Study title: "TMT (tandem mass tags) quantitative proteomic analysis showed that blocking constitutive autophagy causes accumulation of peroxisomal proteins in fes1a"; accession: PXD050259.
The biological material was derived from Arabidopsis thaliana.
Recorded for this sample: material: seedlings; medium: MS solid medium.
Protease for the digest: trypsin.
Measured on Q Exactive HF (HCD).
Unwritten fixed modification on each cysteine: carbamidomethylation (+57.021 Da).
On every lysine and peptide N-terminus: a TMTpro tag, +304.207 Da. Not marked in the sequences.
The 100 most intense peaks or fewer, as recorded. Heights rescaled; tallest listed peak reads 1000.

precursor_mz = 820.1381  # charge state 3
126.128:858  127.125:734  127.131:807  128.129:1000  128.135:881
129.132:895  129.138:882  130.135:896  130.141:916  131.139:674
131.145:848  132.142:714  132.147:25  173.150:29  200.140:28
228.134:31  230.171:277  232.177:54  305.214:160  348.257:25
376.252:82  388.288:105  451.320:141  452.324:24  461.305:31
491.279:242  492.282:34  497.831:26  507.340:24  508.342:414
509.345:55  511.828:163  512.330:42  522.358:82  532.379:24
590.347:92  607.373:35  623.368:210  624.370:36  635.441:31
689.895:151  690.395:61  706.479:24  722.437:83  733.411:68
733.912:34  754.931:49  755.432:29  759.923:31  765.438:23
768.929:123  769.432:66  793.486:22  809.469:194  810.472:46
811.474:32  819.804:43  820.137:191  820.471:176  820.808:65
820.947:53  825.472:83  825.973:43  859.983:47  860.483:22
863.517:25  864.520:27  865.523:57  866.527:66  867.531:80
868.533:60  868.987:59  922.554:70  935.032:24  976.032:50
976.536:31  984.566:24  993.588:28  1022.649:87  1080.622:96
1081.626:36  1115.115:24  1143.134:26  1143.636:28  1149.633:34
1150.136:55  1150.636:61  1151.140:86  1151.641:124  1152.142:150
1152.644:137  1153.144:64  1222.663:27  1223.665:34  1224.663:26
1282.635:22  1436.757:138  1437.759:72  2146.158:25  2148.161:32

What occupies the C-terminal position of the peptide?
K = lysine.

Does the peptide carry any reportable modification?
No, none.

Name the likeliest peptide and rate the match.
ADVKPSGDSALSVDGK (99%)

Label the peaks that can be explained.
126.128: reporter; 127.125: reporter; 127.131: reporter; 128.129: reporter; 128.135: reporter; 129.132: reporter; 129.138: reporter; 130.135: reporter; 130.141: reporter; 131.139: reporter; 131.145: reporter; 132.142: reporter; 132.147: reporter; 305.214: whole tag; 348.257: a_1; 376.252: b_1; 451.320: y_1; 452.324: y_1 iso1; 491.279: b_2; 492.282: b_2 iso1; 508.342: y_2; 509.345: y_2 iso1; 511.828: b_4^2; 512.330: b_4^2 iso1; 532.379: internal VK; 590.347: b_3; 623.368: y_3; 624.370: y_3 iso1; 689.895: b_8^2; 690.395: b_8^2 iso1; 722.437: y_4; 733.411: b_9^2; 733.912: b_9^2 iso1; 759.923: b_10-H2O^2; 768.929: b_10^2; 769.432: b_10^2 iso1; 809.469: y_5; 810.472: y_5 iso1; 811.474: y_5 iso2; 820.137: parent^3; 820.471: parent^3 iso1; 820.808: parent^3 iso2; 825.472: b_11^2; 825.973: b_11^2 iso1; 859.983: b_12-H2O^2; 860.483: b_12-H2O^2 iso1; 868.987: b_12^2; 922.554: y_6; 935.032: y_13^2; 976.032: b_14^2; 976.536: b_14^2 iso1; 984.566: y_14^2; 993.588: y_7; 1022.649: b_4; 1080.622: y_8; 1081.626: y_8 iso1; 1436.757: y_12; 1437.759: y_12 iso1

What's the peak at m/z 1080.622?
At m/z 1080.622 the ion is y_8, which denotes the last 8 residues (SALSVDGK), charge 1+.

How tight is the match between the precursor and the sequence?
Using the theoretical m/z of 820.1372, one obtains an error of +1.1 ppm.

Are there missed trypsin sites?
No.